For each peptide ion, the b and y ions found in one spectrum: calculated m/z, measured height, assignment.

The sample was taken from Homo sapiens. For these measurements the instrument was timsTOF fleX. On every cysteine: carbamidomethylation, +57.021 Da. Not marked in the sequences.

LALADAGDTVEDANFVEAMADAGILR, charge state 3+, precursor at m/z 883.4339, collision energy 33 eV
369.250; 63 <b4>
401.287; 339 <y3>
458.309; 390 <y4>
484.277; 368 <b5>
523.769; 591 <y10^2>
529.346; 385 <y5>
612.335; 230 <b7>
644.373; 316 <y6>
646.837; 620 <y12^2>
703.858; 327 <y13^2>
715.410; 545 <y7>
727.362; 333 <b8>
739.377; 333 <y14^2>
828.410; 408 <b9>
846.450; 419 <y8>
917.487; 999 <y9>
927.478; 362 <b10>
1046.530; 138 <y10>
1047.494; 339 <y20^2>
1056.521; 454 <b11>
1140.526; 327 <y22^2>
1145.598; 264 <y11>
1171.548; 270 <b12>
1242.585; 184 <b13>
1356.628; 253 <b14>

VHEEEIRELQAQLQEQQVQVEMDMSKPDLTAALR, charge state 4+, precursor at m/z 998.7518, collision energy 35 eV
237.135; 691 <b2>
632.320; 398 <b10^2>
644.409; 556 <y6>
667.839; 676 <b11^2>
731.868; 999 <b12^2>
737.346; 263 <b6>
788.410; 646 <b13^2>
838.921; 473 <y15^2>
852.439; 383 <b14^2>
856.489; 796 <y8>
902.950; 616 <y16^2>
952.484; 360 <y17^2>
984.584; 188 <y9>
1022.490; 135 <b8>
1045.019; 285 <b17^2>
1080.543; 623 <y19^2>
1145.064; 233 <y20^2>
1208.117; 308 <b20^2>
1209.094; 360 <y21^2>
1265.636; 451 <y22^2>
1329.665; 150 <y23^2>
1334.670; 323 <b11>
1676.835; 233 <y15>

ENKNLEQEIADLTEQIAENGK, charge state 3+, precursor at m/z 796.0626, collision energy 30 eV
318.177; 525 <y3>
447.220; 847 <y4>
493.233; 838 <b8^2>
495.249; 76 <y9^2>
518.257; 999 <y5>
549.775; 762 <b9^2>
551.791; 457 <y10^2>
585.293; 694 <b10^2>
599.315; 474 <b5>
609.304; 576 <y11^2>
631.341; 745 <y6>
642.807; 635 <b11^2>
644.823; 813 <y12^2>
699.349; 542 <b12^2>
749.873; 872 <b13^2>
759.400; 525 <y7>
814.394; 508 <b14^2>
829.915; 542 <y15^2>
856.416; 203 <b7>
878.423; 804 <b15^2>
888.442; 787 <y8>
934.965; 652 <b16^2>
970.484; 957 <b17^2>
985.458; 245 <b8>
989.490; 559 <y9>
1035.005; 601 <b18^2>
1092.027; 415 <b19^2>
1098.543; 279 <b9>
1102.574; 390 <y10>
1217.601; 440 <y11>
1284.607; 542 <b11>
1288.638; 415 <y12>

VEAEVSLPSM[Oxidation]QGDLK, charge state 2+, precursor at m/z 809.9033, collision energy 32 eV
528.266; 729 <b5>
560.304; 764 <y5>
615.298; 529 <b6>
728.383; 999 <b7>
794.371; 364 <y7>
891.424; 681 <y8>
1004.508; 835 <y9>
1091.540; 846 <y10>
1190.609; 106 <y11>

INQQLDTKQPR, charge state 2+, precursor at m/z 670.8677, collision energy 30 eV
528.325; 845 <y4>
597.336; 938 <b5>
744.400; 999 <y6>
813.410; 907 <b7>
857.484; 615 <y7>
1113.601; 200 <y9>

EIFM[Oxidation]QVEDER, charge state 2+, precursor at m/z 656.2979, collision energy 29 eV
548.231; 656 <y4>
647.299; 656 <y5>
665.296; 298 <b5>
775.358; 179 <y6>
1069.462; 999 <y8>

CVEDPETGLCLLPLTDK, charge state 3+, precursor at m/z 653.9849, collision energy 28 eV
476.271; 903 <y4>
480.265; 557 <y8^2>
573.324; 999 <y5>
601.229; 432 <b5>
686.408; 461 <y6>
730.271; 778 <b6>
799.492; 86 <y7>
959.523; 413 <y8>
1129.629; 451 <y10>